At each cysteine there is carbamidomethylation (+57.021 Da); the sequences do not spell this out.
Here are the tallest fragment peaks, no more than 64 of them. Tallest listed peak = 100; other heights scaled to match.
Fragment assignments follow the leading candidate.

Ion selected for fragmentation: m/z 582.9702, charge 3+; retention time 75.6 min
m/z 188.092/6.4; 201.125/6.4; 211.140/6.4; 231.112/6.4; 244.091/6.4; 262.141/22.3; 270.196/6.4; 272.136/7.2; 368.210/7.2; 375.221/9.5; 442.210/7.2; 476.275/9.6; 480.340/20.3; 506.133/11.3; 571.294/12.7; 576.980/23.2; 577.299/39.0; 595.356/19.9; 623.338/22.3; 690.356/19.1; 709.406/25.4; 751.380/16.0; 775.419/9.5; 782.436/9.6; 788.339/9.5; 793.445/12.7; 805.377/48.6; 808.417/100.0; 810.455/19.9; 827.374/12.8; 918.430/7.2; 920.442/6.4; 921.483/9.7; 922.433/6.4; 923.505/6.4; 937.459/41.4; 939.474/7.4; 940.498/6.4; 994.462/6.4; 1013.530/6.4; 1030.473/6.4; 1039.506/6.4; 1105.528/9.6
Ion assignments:
262.141 y2
375.221 y3
476.275 y4
623.338 y5
808.417 y7
937.459 y8
270.196 b2
595.356 b5
709.406 b6
810.455 b7
939.474 b8
920.442 y8-NH3
921.483 b8-H2O
576.980 prec-H2O^3
577.299 prec-NH3^3
Interpretation: RLPLDNTEGQFTLDK (99%)
Modifications: none | Elemental formula: C76H123N21O26 | Calculated monoisotopic mass: 1745.8948 Da | Precursor mass error: -3.5 ppm | Matched intensity: 55% | Backbone bonds with an ion: 9 of 14 | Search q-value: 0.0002 | From protein: Lysosome-associated membrane glycoprotein 5 (D915_006397, A0A4E0R7N2) | Position in protein: 144-158

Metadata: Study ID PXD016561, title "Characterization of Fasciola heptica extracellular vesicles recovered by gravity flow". Taxonomy: Fasciola hepatica. Sample details: material: extracellular vesicles from excretory-secretory products; time: adult stage, 5 h culture; extract: gravity flow dialysis isolation. Digest: trypsin.